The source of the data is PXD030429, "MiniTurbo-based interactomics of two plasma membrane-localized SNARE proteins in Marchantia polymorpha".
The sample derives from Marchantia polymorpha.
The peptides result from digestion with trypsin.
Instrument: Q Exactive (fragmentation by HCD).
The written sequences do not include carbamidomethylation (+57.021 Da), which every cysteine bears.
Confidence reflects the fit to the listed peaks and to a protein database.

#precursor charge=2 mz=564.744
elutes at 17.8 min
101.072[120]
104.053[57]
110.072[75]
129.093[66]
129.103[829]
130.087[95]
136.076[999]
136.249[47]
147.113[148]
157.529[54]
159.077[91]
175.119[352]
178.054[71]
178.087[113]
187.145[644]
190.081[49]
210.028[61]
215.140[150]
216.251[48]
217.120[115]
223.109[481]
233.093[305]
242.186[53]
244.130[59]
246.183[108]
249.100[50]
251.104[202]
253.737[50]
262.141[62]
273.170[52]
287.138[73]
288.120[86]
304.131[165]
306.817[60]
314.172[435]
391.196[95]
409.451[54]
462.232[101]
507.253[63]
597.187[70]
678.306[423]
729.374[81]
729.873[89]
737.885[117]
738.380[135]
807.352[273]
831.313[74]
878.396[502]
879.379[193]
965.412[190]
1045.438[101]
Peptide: YSAESEASER, probability 99%
Monoisotopic mass: 1127.4731 Da
Backbone bonds with an ion: 7 of 9
Annotated peaks: y1+ = 175.12; y3+ = 391.20; y4+ = 462.23; y6+ = 678.31; y7+ = 807.35; y8+ = 878.40; y9+ = 965.41; b2+ = 251.10; y2-NH3+ = 287.14; b2-H2O+ = 233.09; b3-H2O+ = 304.13; a2+ = 223.11; int. SA = 159.08; int. SAE = 288.12; imm(Y) = 136.08